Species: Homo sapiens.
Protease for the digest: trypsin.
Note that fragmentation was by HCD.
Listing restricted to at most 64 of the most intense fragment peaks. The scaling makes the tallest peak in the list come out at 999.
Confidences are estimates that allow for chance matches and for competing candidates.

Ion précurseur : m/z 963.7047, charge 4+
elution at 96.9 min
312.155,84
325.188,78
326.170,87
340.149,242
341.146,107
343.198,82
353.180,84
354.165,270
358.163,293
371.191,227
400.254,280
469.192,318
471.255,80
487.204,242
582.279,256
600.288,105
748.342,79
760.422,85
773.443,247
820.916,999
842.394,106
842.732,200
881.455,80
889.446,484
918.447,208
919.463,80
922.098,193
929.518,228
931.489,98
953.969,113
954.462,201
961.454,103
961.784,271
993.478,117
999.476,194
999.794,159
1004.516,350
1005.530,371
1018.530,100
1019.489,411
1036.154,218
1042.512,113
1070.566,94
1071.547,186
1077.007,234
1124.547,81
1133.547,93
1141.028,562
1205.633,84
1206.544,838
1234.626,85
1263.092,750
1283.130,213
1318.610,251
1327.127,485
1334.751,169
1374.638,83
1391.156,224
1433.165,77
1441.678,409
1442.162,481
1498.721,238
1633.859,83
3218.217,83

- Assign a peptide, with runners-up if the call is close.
  EVEELEQLTQQLMQDMEHPQRQNVAVNELC[+57.0215]GR
How sure: 0.99

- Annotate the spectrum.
  325.188: internal QLT-H2O
340.149: b(3)-H2O
343.198: internal QLT
353.180: internal LEQ-H2O
358.163: b(3)
371.191: internal LEQ
469.192: b(4)-H2O
471.255: internal QLTQ
487.204: b(4)
582.279: b(5)-H2O
600.288: b(5)
748.342: y(6)
820.916: y(14) 2+
842.394: y(21) 3+
842.732: y(21) 3+ 13C
889.446: y(15) 2+
918.447: y(8)
953.969: y(16) 2+
961.454: y(24) 3+
961.784: y(24) 3+ 13C
1019.489: y(17) 2+
1077.007: y(18) 2+
1141.028: y(19) 2+
1206.544: y(20) 2+
1263.092: y(21) 2+
1318.610: y(22)-NH3 2+
1327.127: y(22) 2+
1391.156: y(23) 2+
1433.165: y(24)-NH3 2+
1441.678: y(24) 2+

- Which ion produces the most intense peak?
  m/z 820.916: y(14) 2+, the last 14 residues (PQRQNVAVNELCGR), charge 2+.

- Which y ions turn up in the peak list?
  y6, y8, y14, y15, y16, y17, y18, y19, y20, y21, y22, y23 and y24.